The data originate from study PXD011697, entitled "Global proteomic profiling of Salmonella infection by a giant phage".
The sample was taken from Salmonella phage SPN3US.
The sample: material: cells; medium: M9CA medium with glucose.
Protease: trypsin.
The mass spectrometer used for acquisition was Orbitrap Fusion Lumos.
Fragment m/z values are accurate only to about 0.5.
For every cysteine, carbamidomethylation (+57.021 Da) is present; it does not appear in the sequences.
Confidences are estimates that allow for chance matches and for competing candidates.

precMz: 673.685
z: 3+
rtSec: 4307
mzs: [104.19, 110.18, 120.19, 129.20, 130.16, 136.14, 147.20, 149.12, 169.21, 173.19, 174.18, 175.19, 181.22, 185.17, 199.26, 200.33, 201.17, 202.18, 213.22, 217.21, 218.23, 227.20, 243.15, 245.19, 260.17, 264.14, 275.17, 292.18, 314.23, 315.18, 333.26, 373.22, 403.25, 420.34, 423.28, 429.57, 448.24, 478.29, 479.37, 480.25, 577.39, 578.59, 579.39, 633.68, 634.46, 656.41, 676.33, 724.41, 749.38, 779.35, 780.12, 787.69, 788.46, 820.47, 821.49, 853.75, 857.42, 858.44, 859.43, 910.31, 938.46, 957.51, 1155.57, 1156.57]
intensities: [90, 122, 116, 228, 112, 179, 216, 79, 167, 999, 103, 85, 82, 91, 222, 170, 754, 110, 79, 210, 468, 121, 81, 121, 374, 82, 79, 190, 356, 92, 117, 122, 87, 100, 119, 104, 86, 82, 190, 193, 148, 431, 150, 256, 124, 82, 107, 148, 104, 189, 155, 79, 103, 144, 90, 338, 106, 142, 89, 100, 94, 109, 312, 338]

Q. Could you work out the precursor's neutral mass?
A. 2018.033 Da, calculated as (m/z − 1.00728) × 3.

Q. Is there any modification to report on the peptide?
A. No, nothing to report.

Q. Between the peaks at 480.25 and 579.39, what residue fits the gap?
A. A gap of 99.14 fits valine (V), residue mass 99.07.

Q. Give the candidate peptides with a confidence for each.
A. SLIMQYQPTHAAVVFDAK
Confidence in the match: 0.99

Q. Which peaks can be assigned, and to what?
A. 104.19 -> imm M; 110.18 -> imm H; 120.19 -> imm F; 136.14 -> imm Y; 147.20 -> y1; 173.19 -> a2; 201.17 -> b2; 218.23 -> y2; 314.23 -> b3; 333.26 -> y3; 479.37 -> y9++; 480.25 -> y4; 578.59 -> y11++; 579.39 -> y5; 749.38 -> y7; 820.47 -> y8; 821.49 -> y8 isotope; 853.75 -> y15++; 910.31 -> y16++; 957.51 -> y9; 1155.57 -> y11

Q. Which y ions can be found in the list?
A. y1, y2, y3, y4, y5, y7, y8, y9, y11, y15 and y16.

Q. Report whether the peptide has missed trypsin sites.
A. It has none.